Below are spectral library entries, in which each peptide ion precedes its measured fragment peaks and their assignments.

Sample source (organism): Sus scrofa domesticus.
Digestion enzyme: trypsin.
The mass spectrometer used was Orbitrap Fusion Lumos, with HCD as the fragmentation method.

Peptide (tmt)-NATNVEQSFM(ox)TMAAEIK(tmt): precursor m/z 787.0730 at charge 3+
110.071	38	?
120.081	30	F immonium
136.075	14	?
159.091	8	?
175.119	12	?
176.159	7	?
181.595	8	?
185.092	7	?
188.159	9	?
213.087	14	?
230.113	26	?
230.170	100	whole tag
231.079	10	internal M(ox)T-18
240.097	10	?
248.180	16	?
249.090	8	internal M(ox)T
284.124	7	?
317.202	8	?
319.694	12	?
329.238	7	?
333.692	32	?
343.254	11	?
344.213	8	b(1)
376.275	85	y(1)
388.239	10	?
390.713	45	?
400.276	7	?
413.250	7	?
415.250	10	b(2)
424.745	8	?
433.258	7	?
489.359	40	y(2)
496.256	11	?
501.323	11	?
504.769	43	?
516.298	16	b(3)
526.334	7	?
528.269	10	?
529.318	48	?
537.274	7	?
574.318	7	?
618.402	24	y(3)
630.340	64	b(4)
666.376	16	?
672.412	13	y(4)-17
674.355	7	?
689.439	35	y(4)
701.414	14	a(5)
729.408	49	b(5)
760.476	27	y(5)
773.458	10	?
774.397	10	?
780.419	7	?
799.454	7	?
830.456	7	a(6)
858.450	55	b(6)
875.476	7	?
891.516	11	y(6)
986.509	27	b(7)
992.564	10	y(7)
1055.530	23	b(8)-18
1073.541	17	b(8)
1414.818	12	?
1415.815	13	?
Assignment confidence: 0.99